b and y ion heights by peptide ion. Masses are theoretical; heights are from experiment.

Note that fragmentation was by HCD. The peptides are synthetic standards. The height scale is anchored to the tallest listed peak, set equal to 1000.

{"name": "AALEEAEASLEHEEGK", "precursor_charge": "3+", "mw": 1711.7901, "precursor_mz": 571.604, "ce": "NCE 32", "ms2": [[729.323, 1000, "y13^2+"], [664.802, 887, "y12^2+"], [600.281, 834, "y11^2+"], [928.437, 686, "y8"], [143.081, 623, "b2"], [999.474, 566, "y9"], [204.134, 486, "y2"], [785.865, 442, "y14^2+"], [728.321, 422, "y6"], [599.278, 415, "y5"], [500.241, 385, "y9^2+"], [256.166, 345, "b3"], [841.405, 321, "y7"], [564.762, 309, "y10^2+"], [1128.517, 280, "y10"], [462.219, 229, "y4"], [1199.554, 225, "y11"], [464.722, 197, "y8^2+"], [333.177, 188, "y3"], [147.113, 156, "y1"], [385.208, 102, "b4"], [1328.596, 98, "y12"], [821.384, 80, "y15^2+"], [514.251, 61, "b5"], [421.206, 58, "y7^2+"], [300.143, 38, "y5^2+"], [714.330, 36, "b7"], [364.664, 26, "y6^2+"], [585.288, 18, "b6"]]}

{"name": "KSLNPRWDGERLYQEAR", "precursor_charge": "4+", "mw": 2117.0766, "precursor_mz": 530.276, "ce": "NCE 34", "ms2": [[664.001, 1000, "y16^3+"], [561.289, 216, "y9^2+"], [634.990, 190, "y15^3+"], [246.156, 144, "y2"], [175.119, 94, "y1"], [559.281, 71, "y13^3+"], [597.296, 68, "y14^3+"], [711.842, 33, "y11^2+"], [468.257, 22, "y7^2+"], [666.321, 22, "y5"], [618.802, 21, "y10^2+"], [503.257, 19, "y4"], [779.405, 18, "y6"], [592.296, 13, "b10^2+"], [808.421, 13, "b13^2+"], [624.983, 11, "b15^3+"], [375.199, 8, "y3"], [540.314, 7, "b5"], [216.134, 6, "b2"], [499.264, 6, "b8^2+"], [648.662, 5, "b16^3+"]]}

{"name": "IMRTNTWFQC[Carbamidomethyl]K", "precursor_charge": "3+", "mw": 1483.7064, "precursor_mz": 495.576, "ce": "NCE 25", "ms2": [[582.270, 1000, "y4"], [686.318, 555, "y10^2+"], [717.371, 430, "b6"], [620.798, 226, "y9^2+"], [768.350, 222, "y5"], [307.143, 189, "y2"], [435.202, 189, "y3"], [435.202, 189, "y6^2+"], [616.324, 167, "b5"], [201.120, 107, "b3^2+"], [452.229, 99, "b7^2+"], [291.639, 88, "y4^2+"], [903.451, 78, "b7"], [359.189, 68, "b6^2+"], [384.679, 55, "y5^2+"], [147.113, 51, "y1"], [869.397, 24, "y6"], [308.665, 23, "b5^2+"], [245.132, 22, "b2"], [401.233, 16, "b3"], [502.281, 13, "b4"], [669.808, 10, "b10^2+"], [525.763, 7, "b8^2+"], [1050.519, 6, "b8"], [218.105, 4, "y3^2+"], [589.792, 4, "b9^2+"]]}

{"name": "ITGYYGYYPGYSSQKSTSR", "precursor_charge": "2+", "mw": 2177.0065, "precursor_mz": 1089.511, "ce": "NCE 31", "ms2": [[1197.586, 1000, "y11"], [1360.649, 277, "y12"], [1580.734, 169, "y14"], [599.297, 123, "y11^2+"], [880.448, 72, "y8"], [1523.713, 69, "y13"], [1100.533, 68, "y10"], [1743.797, 67, "y15"], [450.231, 65, "y4"], [680.828, 57, "y12^2+"], [872.402, 57, "y15^2+"], [982.445, 54, "y17^2+"], [818.372, 54, "b7"], [435.224, 51, "b4"], [215.139, 50, "b2"], [1032.969, 41, "y18^2+"], [655.309, 39, "b6"], [793.416, 38, "y7"], [272.160, 33, "b3"], [578.326, 31, "y5"], [1043.512, 29, "y9"], [790.871, 27, "y14^2+"], [598.287, 27, "b5"], [981.435, 26, "b8"], [363.199, 24, "y3"], [175.119, 18, "y1"], [262.151, 12, "y2"], [953.934, 11, "y16^2+"], [706.384, 11, "y6"], [762.360, 7, "y13^2+"], [908.415, 7, "b16^2+"], [1298.573, 4, "b11"], [1135.510, 4, "b10"]]}

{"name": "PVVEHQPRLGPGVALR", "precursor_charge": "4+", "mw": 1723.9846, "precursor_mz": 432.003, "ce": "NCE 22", "ms2": [[518.325, 1000, "y10^2+"], [510.295, 425, "y14^3+"], [345.682, 384, "b6^2+"], [359.240, 354, "y3"], [634.349, 338, "b12^2+"], [543.318, 280, "y15^3+"], [582.354, 177, "y11^2+"], [423.235, 140, "b12^3+"], [562.298, 138, "b5"], [557.312, 115, "b10^2+"], [281.653, 98, "b5^2+"], [515.330, 91, "y5"], [288.203, 88, "y2"], [197.128, 79, "b2"], [434.258, 75, "y12^3+"], [683.883, 64, "b13^2+"], [425.239, 49, "b4"], [180.124, 49, "y3^2+"], [458.309, 43, "y4"], [456.258, 39, "b13^3+"], [388.572, 37, "y11^3+"], [175.119, 37, "y1"], [345.886, 34, "y10^3+"], [229.658, 33, "y4^2+"], [477.272, 30, "y13^3+"], [306.695, 26, "y6^2+"], [371.877, 25, "b10^3+"], [650.883, 19, "y12^2+"], [715.405, 18, "y13^2+"], [404.228, 16, "b11^3+"], [690.357, 14, "b6"], [296.197, 13, "b3"], [315.175, 12, "b8^3+"], [479.937, 9, "b14^3+"], [469.798, 6, "y9^2+"]]}

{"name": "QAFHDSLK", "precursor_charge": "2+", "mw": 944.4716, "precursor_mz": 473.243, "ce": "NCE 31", "ms2": [[147.113, 1000, "y1"], [746.383, 757, "y6"], [462.256, 648, "y4"], [599.315, 573, "y5"], [347.229, 550, "y3"], [300.161, 399, "y5^2+"], [373.695, 303, "y6^2+"], [817.420, 249, "y7"], [200.103, 207, "b2"], [260.197, 132, "y2"], [799.373, 121, "b7"], [347.171, 74, "b3"], [343.648, 28, "b6^2+"], [686.289, 25, "b6"]]}

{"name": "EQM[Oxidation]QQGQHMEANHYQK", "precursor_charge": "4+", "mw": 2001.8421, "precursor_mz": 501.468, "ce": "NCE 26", "ms2": [[448.203, 1000, "y11^3+"], [582.588, 696, "y14^3+"], [533.576, 293, "y13^3+"], [671.802, 269, "y11^2+"], [490.890, 263, "y12^3+"], [579.261, 211, "y9^2+"], [510.732, 128, "y8^2+"], [438.235, 106, "y3"], [619.586, 89, "b15^3+"], [735.831, 85, "y12^2+"], [380.690, 74, "y6^2+"], [386.510, 67, "y9^3+"], [258.108, 36, "b2"], [889.416, 31, "y7"], [147.113, 31, "y1"], [429.196, 31, "y10^3+"], [445.212, 28, "y7^2+"], [288.150, 25, "y4^2+"], [799.860, 21, "y13^2+"]]}

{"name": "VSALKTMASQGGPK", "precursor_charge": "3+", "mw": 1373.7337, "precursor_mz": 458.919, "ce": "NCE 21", "ms2": [[638.340, 1000, "y13^2+"], [594.824, 533, "y12^2+"], [187.108, 107, "b2"], [559.305, 76, "y11^2+"], [573.299, 64, "y6"], [644.336, 62, "y7"], [502.763, 61, "y10^2+"], [876.424, 56, "y9"], [358.208, 22, "y4"], [775.377, 21, "y8"], [486.267, 16, "y5"], [731.412, 10, "b7"], [287.153, 10, "y6^2+"], [600.372, 10, "b6"], [322.672, 8, "y7^2+"], [802.449, 8, "b8"], [371.229, 7, "b4"], [1004.519, 7, "y10"], [258.145, 5, "b3"], [301.187, 4, "y3"], [499.324, 3, "b5"], [401.728, 3, "b8^2+"], [147.113, 3, "y1"], [244.166, 2, "y2"], [388.192, 2, "y8^2+"], [438.716, 2, "y9^2+"]]}

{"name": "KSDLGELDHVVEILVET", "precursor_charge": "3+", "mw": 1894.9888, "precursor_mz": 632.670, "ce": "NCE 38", "ms2": [[661.833, 1000, "b12^2+"], [498.243, 732, "b9^2+"], [547.777, 491, "b10^2+"], [120.066, 378, "y1"], [597.312, 339, "b11^2+"], [718.375, 183, "b13^2+"], [858.420, 144, "b8"], [995.479, 113, "b9"], [1094.548, 56, "b10"], [249.108, 54, "y2"], [331.161, 53, "b3"], [444.245, 29, "b4"], [630.309, 24, "b6"], [1322.659, 24, "b12"], [743.393, 21, "b7"], [216.134, 21, "b2"], [774.917, 18, "b14^2+"], [1193.616, 17, "b11"], [348.177, 11, "y3"], [501.267, 9, "b5"]]}